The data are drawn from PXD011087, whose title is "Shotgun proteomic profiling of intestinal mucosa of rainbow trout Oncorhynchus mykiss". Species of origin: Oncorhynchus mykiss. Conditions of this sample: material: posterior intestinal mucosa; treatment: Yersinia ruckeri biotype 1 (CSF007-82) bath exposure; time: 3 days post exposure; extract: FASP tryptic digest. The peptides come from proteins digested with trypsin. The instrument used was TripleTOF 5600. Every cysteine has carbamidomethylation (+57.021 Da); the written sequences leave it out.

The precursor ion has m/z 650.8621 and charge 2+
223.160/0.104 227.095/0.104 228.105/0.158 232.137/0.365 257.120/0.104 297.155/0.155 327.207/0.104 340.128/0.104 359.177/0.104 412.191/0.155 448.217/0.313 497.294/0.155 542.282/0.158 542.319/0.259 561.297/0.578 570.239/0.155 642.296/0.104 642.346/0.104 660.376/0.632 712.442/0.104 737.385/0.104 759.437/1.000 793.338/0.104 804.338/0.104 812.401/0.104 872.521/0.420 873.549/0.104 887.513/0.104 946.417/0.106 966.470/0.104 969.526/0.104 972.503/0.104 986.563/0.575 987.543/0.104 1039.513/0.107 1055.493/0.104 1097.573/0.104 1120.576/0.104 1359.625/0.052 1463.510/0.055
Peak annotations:
  759.437 y7
  660.376 y6
  561.297 y5
  986.563 y9
  872.521 y8
  232.137 y2
  448.217 y4
  297.155 b3-H2O
  642.346 p-NH3^2
  969.526 y9-NH3
First choice: VSQNLVVITDGR
Certainty: near certain, 99%
Modifications: none; Molecular formula: C55H97N17O19; Precursor error: -3.9 ppm; Bond coverage: 7 of 11; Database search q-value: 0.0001; Measured neutral mass: 1299.710 Da; Residues whose order the peaks leave open: V1-Q3, T9-D10, G11-R12